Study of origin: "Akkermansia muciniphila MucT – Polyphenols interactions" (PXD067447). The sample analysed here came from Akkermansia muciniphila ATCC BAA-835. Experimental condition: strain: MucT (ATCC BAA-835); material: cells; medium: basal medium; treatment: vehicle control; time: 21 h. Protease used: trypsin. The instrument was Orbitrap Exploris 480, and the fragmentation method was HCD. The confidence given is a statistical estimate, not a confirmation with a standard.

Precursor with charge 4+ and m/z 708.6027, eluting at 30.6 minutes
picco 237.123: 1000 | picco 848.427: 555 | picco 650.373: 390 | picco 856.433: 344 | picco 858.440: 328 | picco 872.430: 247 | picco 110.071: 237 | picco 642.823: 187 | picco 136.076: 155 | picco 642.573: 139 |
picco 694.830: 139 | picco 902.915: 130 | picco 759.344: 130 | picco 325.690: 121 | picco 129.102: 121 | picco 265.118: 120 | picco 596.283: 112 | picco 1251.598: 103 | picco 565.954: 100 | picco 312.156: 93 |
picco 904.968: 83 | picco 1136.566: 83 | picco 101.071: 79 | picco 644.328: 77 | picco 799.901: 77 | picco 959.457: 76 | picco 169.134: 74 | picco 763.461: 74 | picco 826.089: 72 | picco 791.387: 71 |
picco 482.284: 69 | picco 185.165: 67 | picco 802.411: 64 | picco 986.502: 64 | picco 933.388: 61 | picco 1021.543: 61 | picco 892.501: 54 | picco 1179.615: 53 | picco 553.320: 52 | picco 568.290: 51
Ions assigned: [(482.284, "y4"), (553.320, "y5 +A"), (650.373, "y6 +P"), (325.690, "y6^2+"), (763.461, "y7 +L"), (892.501, "y8 +E"), (1021.543, "y9 +E"), (1136.566, "y10 +D"), (1251.598, "y11 +D"), (694.830, "y12^2+ +H"), (799.901, "y14^2+ +PL"), (904.968, "y16^2+ +LP"), (986.502, "y17^2+ +Y"), (856.433, "y22^3+"), (642.573, "y22^4+"), (265.118, "b2 +TY"), (791.387, "y14-NH3^2+"), (237.123, "a2"), (312.156, "int PVD"), (596.283, "int PVDFH"), (759.344, "int PVDFHY"), (110.071, "immonium H"), (136.076, "immonium Y"), (642.823, "y22^4+ isotope")]
Hits:
1. TYPVDFHYLPPLHDDEELPAHVAR: high
Mods: none; Molecular formula: C131H187N33O38; Monoisotopic mass: 2830.3715 Da; Error: +3.6 ppm; Intensity explained: 65%; Protein: RNA helicase (Amuc_0808, B2UQA6); Residues: 184-207; Residues the ladder does not order: T1-Y2, P3-H7, L9-P10, P11-L12, H21-R24